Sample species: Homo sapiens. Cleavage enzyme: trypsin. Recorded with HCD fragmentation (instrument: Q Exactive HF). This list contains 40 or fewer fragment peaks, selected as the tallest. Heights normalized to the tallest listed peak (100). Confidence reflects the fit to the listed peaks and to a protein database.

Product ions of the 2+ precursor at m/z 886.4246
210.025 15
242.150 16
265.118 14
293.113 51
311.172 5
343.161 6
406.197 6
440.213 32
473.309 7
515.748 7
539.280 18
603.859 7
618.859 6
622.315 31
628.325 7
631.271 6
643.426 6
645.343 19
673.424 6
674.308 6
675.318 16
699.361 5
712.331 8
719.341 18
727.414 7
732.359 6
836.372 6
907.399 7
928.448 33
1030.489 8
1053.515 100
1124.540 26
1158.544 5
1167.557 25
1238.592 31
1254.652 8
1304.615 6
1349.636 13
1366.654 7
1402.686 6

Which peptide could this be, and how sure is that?
YEIQNAPEQAC[Carbamidomethyl]HLAK
Confidence in the match: 99%

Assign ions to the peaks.
mz,ion
628.325,y5
699.361,y6
1053.515,y9
1238.592,y11
1366.654,y12
293.113,b2
406.197,b3
719.341,b6
1349.636,y12-NH3
675.318,y12-NH3++
631.271,b5-NH3
265.118,a2
242.150,internal IQ

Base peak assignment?
m/z 1053.515 = y9; the last 9 residues (PEQACHLAK), charge 1+.